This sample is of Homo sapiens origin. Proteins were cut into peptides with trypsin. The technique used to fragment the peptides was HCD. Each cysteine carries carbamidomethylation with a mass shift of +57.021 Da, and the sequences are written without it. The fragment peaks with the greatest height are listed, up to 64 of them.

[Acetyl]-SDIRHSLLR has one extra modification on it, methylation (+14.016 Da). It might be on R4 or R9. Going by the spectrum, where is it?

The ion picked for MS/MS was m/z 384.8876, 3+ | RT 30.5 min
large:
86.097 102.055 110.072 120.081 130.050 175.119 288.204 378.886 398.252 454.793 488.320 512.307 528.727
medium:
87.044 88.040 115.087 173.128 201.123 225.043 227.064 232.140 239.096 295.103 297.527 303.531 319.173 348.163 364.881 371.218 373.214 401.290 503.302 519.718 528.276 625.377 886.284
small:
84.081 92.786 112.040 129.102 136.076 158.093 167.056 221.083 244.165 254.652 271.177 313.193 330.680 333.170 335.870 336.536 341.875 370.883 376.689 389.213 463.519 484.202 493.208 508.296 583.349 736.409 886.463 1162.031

Answer: R4 ([Acetyl]-SDIR[Methyl]HSLLR). Compatible with y1 at 175.119, y2 at 288.204 and y4 at 488.320: R4. Not compatible: R9.

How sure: near certain, 99%
Ion assignments:
ion	m/z
imm. L/I	86.097
imm. D	88.040
a1	102.055
imm. H	110.072
b1	130.050
y1-NH3	158.093
int. SL-CO	173.128
y1	175.119
int. SL	201.123
b2-H2O	227.064
y2-NH3	271.177
y2	288.204
y7^3+	303.531
y5^2+	313.193
b5^2+	333.170
y8^3+	341.875
b6^2+	376.689
precursor-H2O^3+	378.886
y6^2+	398.252
y3	401.290
y7^2+	454.793
y4	488.320
y8-H2O^2+	503.302
int. IR[Methyl]HS	508.296
y8^2+	512.307
b4	528.276
y5	625.377